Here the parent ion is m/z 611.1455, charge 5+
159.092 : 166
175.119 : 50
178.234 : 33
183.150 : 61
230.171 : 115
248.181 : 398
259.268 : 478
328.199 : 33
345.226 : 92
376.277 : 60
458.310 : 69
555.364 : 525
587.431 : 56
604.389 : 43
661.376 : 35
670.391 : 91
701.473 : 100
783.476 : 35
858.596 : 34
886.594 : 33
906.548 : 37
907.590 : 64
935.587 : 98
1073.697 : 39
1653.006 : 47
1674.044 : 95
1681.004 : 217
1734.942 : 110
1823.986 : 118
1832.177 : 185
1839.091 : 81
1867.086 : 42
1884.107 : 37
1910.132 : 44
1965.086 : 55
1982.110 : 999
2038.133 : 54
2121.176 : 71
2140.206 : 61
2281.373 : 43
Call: TK(+229.16)K(+229.16)NPHLTTSNWDWTIDPIGLR
Confidence: highly likely
Formula: C133[13C]8H221N35[15N]2O38
Calculated monoisotopic mass: 3050.6707 Da
Precursor error: +6.7 ppm
Matched intensity: 50%
Cleavages seen: 9 of 21
Protein match: Aryl-phospho-beta-D-glucosidase BglC (bglC, P42403)
Protein positions: 339-360
Measured neutral mass: 3050.691 Da
Order taken from the database: T1-N11, W14-T15, G20-L21
Ions assigned:
159.092 : 166 <immonium W>
175.119 : 50 <y1>
178.234 : 33 <?>
183.150 : 61 <?>
230.171 : 115 <whole tag>
248.181 : 398 <?>
259.268 : 478 <?>
328.199 : 33 <y3-NH3>
345.226 : 92 <y3>
376.277 : 60 <?>
458.310 : 69 <y4>
555.364 : 525 <y5>
587.431 : 56 <?>
604.389 : 43 <?>
661.376 : 35 <b13+++>
670.391 : 91 <y6>
701.473 : 100 <?>
783.476 : 35 <y7>
858.596 : 34 <?>
886.594 : 33 <?>
906.548 : 37 <?>
907.590 : 64 <?>
935.587 : 98 <?>
1073.697 : 39 <?>
1653.006 : 47 <?>
1674.044 : 95 <?>
1681.004 : 217 <b11>
1734.942 : 110 <?>
1823.986 : 118 <?>
1832.177 : 185 <?>
1839.091 : 81 <?>
1867.086 : 42 <b12>
1884.107 : 37 <?>
1910.132 : 44 <?>
1965.086 : 55 <b13-NH3>
1982.110 : 999 <b13>
2038.133 : 54 <?>
2121.176 : 71 <?>
2140.206 : 61 <?>
2281.373 : 43 <?>

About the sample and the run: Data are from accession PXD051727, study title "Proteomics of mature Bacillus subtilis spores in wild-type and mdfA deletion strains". This one is from Bacillus subtilis PY79. The digestion used trypsin. Measurements were performed with Orbitrap Fusion as the instrument.